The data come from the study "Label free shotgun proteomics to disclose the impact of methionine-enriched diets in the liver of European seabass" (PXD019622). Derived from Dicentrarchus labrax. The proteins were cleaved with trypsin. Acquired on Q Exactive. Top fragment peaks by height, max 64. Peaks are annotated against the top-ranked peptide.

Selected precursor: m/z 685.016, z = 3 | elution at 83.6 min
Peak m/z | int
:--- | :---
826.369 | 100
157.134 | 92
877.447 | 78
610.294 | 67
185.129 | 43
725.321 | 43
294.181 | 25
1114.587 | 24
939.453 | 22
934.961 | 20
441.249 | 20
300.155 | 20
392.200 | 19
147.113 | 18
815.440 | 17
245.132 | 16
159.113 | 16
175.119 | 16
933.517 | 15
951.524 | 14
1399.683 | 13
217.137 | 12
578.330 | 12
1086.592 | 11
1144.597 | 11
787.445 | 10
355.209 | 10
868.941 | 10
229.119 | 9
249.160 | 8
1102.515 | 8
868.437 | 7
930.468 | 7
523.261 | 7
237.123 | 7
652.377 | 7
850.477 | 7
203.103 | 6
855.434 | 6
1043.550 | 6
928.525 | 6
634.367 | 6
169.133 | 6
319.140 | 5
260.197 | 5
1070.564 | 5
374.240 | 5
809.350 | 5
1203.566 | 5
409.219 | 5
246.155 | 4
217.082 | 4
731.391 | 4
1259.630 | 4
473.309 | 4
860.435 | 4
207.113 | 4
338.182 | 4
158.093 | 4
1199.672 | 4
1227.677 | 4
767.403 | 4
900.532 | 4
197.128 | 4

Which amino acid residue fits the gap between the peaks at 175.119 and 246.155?
Taking the difference yields 71.036, in agreement with alanine (A), residue mass 71.037.

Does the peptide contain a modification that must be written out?
No.

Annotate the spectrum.
y1 +R = 175.119; y2 +A = 246.155; y3 +Y = 409.219; y4 +N = 523.261; y5 +S = 610.294; y6 +D = 725.321; y7 +T = 826.369; y8 +I = 939.453; y9 +Y = 1102.515; y10 +T = 1203.566; y12 +PV = 1399.683; y15 2+ +PTR = 877.447; y16 2+ +D = 934.961; b2 +AL = 185.129; b3 +D = 300.155; b8 = 850.477; b9 +T = 951.524; b10 +Y = 1114.587; b11 +I = 1227.677; y1-NH3 = 158.093; y15-H2O 2+ = 868.437; y15-NH3 2+ = 868.941; b9-H2O = 933.517; a2 = 157.134; a10 = 1086.592; a11 = 1199.672; int. PV-CO = 169.133; int. PV = 197.128; int. TD = 217.082; int. LD = 229.119; int. PTR = 355.209; int. PTRPVT = 652.377

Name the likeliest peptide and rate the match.
ALDPTRPVTYITDSNYAR
Assignment confidence: 99%

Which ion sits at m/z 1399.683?
The peak at m/z 1399.683 belongs to y12, i.e. the last 12 residues (PVTYITDSNYAR), charge 1+.

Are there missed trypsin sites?
No missed cleavages.

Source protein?
Beta-glucuronidase (LOC127364020, A0A8P4GIX9), residues 473 to 490.

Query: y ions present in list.
y1, y2, y3, y4, y5, y6, y7, y8, y9, y10, y12, y15 and y16.